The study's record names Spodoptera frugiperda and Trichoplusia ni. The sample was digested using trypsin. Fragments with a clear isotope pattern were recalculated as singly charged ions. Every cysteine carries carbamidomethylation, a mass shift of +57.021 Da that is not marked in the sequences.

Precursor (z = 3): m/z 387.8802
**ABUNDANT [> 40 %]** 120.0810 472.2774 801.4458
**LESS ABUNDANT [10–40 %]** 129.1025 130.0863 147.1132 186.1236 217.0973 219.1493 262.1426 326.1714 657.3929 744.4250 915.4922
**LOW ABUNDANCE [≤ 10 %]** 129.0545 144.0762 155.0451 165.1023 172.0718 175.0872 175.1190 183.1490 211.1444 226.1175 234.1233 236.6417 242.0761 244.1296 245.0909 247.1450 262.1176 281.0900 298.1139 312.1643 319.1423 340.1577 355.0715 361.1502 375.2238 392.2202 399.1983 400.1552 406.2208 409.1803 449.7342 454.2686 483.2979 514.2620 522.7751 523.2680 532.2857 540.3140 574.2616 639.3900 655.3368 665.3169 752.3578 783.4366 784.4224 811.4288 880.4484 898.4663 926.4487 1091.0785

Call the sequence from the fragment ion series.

Given a precursor m/z of 387.8802 and a charge of 3+, the neutral mass equals 1160.619 Da.

y ladder as read from the C-terminus, with water plus a proton (19.018) as the base:
y1 147.1132: +128.0954 = K
y2 262.1426: +115.0294 = D
y3 375.2238: +113.0812 = L/I
y4 472.2774: +97.0536 = P
y6 657.3929: +185.1155 = possibly G + K
y7 744.4250: +87.0321 = S
y8 801.4458: +57.0208 = G
y9 915.4922: +114.0464 = N
Delta mass, final y ion to intact peptide (MH+): 246.13 = possibly F + V

These steps get as far as [gap 246.13]NGS[gap 185.1155]PLDK, leaving the gaps open. Any L could be I.

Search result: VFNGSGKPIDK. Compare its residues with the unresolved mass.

VF weighs 246.137, for the gap of 246.13.
GK weighs 185.116, for the gap of 185.1155.
Total: 1160.619 Da calculated, 1160.619 Da from the precursor.

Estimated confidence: 99%
Fragment ions:
147.1132	y(1)
262.1426	y(2)
375.2238	y(3)
472.2774	y(4)
236.6417	y(4)++
657.3929	y(6)
744.4250	y(7)
801.4458	y(8)
915.4922	y(9)
247.1450	b(2)
129.1025	y(1)-H2O
130.0863	y(1)-NH3
244.1296	y(2)-H2O
454.2686	y(4)-H2O
639.3900	y(6)-H2O
783.4366	y(8)-H2O
784.4224	y(8)-NH3
392.2202	y(8)-H2O++
898.4663	y(9)-NH3
449.7342	y(9)-NH3++
522.7751	y(10)-H2O++
523.2680	y(10)-NH3++
219.1493	a(2)
144.0762	int. NG-CO
172.0718	int. NG
183.1490	int. PI-CO
186.1236	int. GK
211.1444	int. PI
234.1233	int. FN-CO
262.1176	int. FN
319.1423	int. FNG
326.1714	int. PID
120.0810	immonium F